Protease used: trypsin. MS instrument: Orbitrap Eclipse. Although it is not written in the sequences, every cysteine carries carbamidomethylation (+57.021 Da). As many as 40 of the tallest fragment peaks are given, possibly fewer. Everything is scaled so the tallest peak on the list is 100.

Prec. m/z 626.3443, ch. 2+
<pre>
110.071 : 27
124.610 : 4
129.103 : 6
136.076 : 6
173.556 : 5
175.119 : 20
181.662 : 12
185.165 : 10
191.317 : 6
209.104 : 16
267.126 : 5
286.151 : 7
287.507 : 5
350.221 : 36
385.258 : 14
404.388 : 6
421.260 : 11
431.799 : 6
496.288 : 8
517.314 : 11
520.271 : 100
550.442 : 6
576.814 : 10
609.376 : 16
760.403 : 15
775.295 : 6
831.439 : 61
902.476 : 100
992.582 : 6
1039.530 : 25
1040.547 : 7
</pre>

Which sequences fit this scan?
VLHAANEGVVSR
How sure: 0.99

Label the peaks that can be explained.
110.07 imm(H), 175.12 y1, 185.17 a2, 209.10 int(HA), 350.22 b3, 421.26 b4, 517.31 y5, 520.27 y10 2+, 576.81 y11 2+, 760.40 y7, 831.44 y8, 902.48 y9, 1039.53 y10

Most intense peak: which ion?
m/z 520.271: y10 2+, the last 10 residues (HAANEGVVSR), charge 2+.

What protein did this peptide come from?
dTDP-4-dehydrorhamnose reductase (rmlD, P9WH09), residues 213 to 224.